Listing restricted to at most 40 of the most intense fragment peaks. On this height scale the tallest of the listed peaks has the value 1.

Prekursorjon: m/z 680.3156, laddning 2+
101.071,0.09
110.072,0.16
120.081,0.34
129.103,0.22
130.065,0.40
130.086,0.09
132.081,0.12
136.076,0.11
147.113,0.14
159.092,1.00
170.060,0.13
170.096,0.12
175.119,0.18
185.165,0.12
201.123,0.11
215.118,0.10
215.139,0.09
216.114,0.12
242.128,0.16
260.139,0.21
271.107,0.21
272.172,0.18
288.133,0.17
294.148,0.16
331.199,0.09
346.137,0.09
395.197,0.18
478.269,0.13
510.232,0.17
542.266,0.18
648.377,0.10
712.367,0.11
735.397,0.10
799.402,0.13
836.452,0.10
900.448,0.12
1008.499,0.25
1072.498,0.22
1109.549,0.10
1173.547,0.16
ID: WTGDTSGIFTM[Oxidation]K
Confidence in the match: 99%
Close rivals: none
Modified residues: oxidation on M11 | Formula: C60H90N14O20S | Monoisotopic mass: 1358.6177 Da | Precursor mass error: -0.7 ppm | Intensity explained: 59% | Source protein: TIGR02265 family protein (MXAN_7352, Q1CVW3) | Neutral mass: 1358.617 Da | Residues the ladder does not order: G3-D4, G7-I8
Peak identities: 120.081: immonium F, 129.103: y1-H2O, 130.086: y1-NH3, 147.113: y1, 159.092: immonium W, 260.139: a2, 288.133: b2, 294.148: y2, 331.199: y3-CH4SO, 395.197: y3, 478.269: y4-CH4SO, 542.266: y4, 712.367: y6, 799.402: y7, 836.452: y8-CH4SO, 900.448: y8, 1008.499: y10-CH4SO, 1072.498: y10, 1109.549: y11-CH4SO, 1173.547: y11

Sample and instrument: The sample originates from Myxococcus xanthus DK 1622. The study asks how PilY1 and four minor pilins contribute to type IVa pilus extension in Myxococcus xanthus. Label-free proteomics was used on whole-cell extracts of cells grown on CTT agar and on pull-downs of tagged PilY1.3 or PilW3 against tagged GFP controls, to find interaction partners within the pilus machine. Sample details: strain: DK1622 derivative. The digest was prepared with trypsin. MS used: Q Exactive.